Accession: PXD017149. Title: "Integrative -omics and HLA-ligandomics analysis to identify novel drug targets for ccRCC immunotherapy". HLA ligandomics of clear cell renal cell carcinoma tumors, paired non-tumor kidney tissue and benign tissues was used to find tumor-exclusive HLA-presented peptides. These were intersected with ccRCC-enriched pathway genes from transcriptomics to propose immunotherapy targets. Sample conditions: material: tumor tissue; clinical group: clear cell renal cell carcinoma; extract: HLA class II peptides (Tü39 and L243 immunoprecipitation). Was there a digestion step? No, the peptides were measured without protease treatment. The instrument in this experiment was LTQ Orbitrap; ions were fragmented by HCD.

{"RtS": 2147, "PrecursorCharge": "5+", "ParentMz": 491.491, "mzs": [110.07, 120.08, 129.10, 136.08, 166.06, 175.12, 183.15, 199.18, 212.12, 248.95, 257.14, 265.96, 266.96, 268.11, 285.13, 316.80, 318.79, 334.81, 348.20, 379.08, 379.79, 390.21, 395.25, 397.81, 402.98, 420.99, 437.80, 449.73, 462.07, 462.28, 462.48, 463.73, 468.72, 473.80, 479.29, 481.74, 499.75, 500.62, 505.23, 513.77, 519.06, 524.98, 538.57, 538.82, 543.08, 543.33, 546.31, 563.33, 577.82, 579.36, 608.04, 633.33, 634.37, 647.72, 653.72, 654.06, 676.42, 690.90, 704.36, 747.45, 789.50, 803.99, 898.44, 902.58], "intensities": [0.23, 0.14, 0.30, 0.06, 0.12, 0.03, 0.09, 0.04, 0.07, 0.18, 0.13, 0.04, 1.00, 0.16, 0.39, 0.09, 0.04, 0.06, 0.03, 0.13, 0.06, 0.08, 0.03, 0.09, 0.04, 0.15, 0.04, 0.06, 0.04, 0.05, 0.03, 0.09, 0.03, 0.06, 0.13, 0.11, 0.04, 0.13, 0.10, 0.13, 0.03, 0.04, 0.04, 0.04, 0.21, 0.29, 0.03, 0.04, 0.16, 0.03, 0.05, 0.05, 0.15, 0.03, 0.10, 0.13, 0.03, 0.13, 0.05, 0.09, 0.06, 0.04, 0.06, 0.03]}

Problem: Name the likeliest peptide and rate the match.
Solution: FHPLHSKIIIIKKGHAKDSQR
Confidence: confident, 99%
Runners-up: none in contention

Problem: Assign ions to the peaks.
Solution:
175.12 → y1+
390.21 → y3+
505.23 → y4+
633.33 → y5+
704.36 → y6+
898.44 → y8+
449.73 → y8++
513.77 → y9++
577.82 → y10++
634.37 → y11++
690.90 → y12++
747.45 → y13++
803.99 → y14++
608.04 → y16+++
653.72 → y17+++
462.07 → y20^5
285.13 → b2+
257.14 → a2+
348.20 → internal HPL
563.33 → internal PLHSK
676.42 → internal PLHSKI
110.07 → imm(H)
120.08 → imm(F)
462.28 → y20^5 isotope
462.48 → y20^5 2nd isotope
654.06 → y17+++ isotope